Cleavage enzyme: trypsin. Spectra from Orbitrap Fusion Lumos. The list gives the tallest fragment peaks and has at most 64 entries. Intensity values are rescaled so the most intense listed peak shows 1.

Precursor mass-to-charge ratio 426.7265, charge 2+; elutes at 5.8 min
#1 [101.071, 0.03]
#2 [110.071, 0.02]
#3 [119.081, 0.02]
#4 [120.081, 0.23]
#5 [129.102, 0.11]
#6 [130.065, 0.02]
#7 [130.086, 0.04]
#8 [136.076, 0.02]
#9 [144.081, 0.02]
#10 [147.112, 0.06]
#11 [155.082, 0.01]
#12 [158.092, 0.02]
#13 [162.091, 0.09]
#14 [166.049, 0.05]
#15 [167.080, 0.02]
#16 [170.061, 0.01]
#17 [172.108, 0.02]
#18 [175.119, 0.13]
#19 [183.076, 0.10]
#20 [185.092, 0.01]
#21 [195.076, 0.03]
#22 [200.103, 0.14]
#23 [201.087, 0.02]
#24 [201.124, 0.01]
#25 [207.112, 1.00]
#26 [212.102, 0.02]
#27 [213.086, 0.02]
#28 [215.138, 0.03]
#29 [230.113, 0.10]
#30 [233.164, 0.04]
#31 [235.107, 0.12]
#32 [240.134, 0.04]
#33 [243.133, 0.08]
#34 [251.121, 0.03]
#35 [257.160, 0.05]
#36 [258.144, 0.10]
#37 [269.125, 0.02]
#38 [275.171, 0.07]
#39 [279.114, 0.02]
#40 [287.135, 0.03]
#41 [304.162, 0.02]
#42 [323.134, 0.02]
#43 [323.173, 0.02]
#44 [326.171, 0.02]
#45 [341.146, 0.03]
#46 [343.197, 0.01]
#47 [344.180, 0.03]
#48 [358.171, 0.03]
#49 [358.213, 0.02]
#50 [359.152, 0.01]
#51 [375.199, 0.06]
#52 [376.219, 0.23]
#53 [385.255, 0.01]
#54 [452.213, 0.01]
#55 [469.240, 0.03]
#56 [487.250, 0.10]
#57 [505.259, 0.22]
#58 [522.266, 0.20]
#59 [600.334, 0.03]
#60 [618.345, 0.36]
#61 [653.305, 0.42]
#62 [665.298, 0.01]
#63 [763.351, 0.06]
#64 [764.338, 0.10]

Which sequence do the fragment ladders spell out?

For precursor m/z 426.7265 and charge 2+: neutral mass 851.438 Da.

y ladder, starting at 19.018 for water plus a proton, read from the C-terminus:
y1 147.112: +128.094 = K
y2 275.171: +128.059 = Q
y3 376.219: +101.048 = T
y4 505.259: +129.040 = E
y5 618.345: +113.086 = L/I
Mass difference, last y ion to MH+: 234.10 = a gap that could be A + Y, or F + S, or H + P

These singly charged ions give only part of the sequence: [234.10]LETQK. Leu and Ile weigh the same, so both are written L.

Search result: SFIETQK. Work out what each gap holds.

SF accounts for the 234.10 gap (calc. 234.100).
Its calculated mass is 851.439 Da, and the precursor gives 851.438.

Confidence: confident, 98%
Interpreted peaks:
m/z 207.112: a2
m/z 618.345: y5
m/z 376.219: y3
m/z 120.081: imm F
m/z 505.259: y4
m/z 235.107: b2
m/z 129.102: y1-18
m/z 487.250: y4-18
m/z 258.144: y2-17
m/z 230.113: int. TQ
m/z 243.133: int. IE
m/z 275.171: y2
m/z 147.112: y1
m/z 257.160: y2-18
m/z 130.086: y1-17
m/z 215.138: int. IE-28
m/z 600.334: y5-18
m/z 101.071: imm Q
m/z 344.180: int. IET
m/z 341.146: int. ETQ-18
m/z 326.171: int. IET-18
m/z 212.102: int. TQ-18
m/z 359.152: int. ETQ